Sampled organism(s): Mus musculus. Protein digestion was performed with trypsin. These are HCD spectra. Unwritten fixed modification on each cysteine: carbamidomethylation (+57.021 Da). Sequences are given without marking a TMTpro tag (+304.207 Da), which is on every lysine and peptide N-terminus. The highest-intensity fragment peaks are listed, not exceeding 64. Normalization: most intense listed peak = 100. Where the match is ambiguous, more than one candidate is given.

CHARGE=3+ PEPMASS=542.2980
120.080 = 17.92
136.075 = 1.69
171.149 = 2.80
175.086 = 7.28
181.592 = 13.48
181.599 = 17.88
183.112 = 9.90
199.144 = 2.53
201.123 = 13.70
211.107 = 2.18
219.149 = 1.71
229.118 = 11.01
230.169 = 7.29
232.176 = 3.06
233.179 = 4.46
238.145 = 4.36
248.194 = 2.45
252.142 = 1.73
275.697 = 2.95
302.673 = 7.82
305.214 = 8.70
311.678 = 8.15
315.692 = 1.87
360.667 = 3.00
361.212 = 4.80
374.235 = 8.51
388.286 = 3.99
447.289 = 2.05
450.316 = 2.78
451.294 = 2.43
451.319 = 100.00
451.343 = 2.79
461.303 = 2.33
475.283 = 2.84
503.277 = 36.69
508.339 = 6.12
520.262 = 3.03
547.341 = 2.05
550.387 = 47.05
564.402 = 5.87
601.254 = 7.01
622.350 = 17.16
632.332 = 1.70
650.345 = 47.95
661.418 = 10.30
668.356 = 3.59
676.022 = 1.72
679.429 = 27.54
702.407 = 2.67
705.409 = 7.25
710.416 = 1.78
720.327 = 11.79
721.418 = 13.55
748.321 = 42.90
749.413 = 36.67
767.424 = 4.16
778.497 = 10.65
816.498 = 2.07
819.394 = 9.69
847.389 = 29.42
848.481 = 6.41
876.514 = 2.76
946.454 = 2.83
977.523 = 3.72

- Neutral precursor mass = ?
  Evaluating 3 × (m/z − 1.00728) gives 1623.872 Da.

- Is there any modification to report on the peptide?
  Modified: yes (phosphorylation on S1).

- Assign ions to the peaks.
  y1 at 451.319; y2 at 550.387; y2++ at 275.697; y3 at 679.429; y4 at 778.497; b2 at 601.254; b3 at 748.321; b4 at 847.389; b5 at 946.454; y3-H2O at 661.418; b2-H3PO4 at 503.277; b3-H3PO4 at 650.345; b4-H3PO4 at 749.413; b5-H3PO4 at 848.481; b6-H3PO4 at 977.523; a3 at 720.327; a4 at 819.394; int VV-CO at 171.149; int VV at 199.144; int VE-CO at 201.123; int VE-H2O at 211.107; int VE at 229.118; imm F at 120.080; cleaved tag at 305.214

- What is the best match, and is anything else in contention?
  S[+79.9663]EFVVEVK (confidence 99%)

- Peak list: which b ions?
  b2, b3, b4 and b5.

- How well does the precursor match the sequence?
  Since the calculated m/z is 542.2996, the error works out to -3.0 ppm.

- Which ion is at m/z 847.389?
  The peak at m/z 847.389 is b4: the first 4 residues (SEFV), charge 1+.

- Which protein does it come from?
  Cell surface glycoprotein MUC18 (Mcam, Q8R2Y2), residues 608 to 615.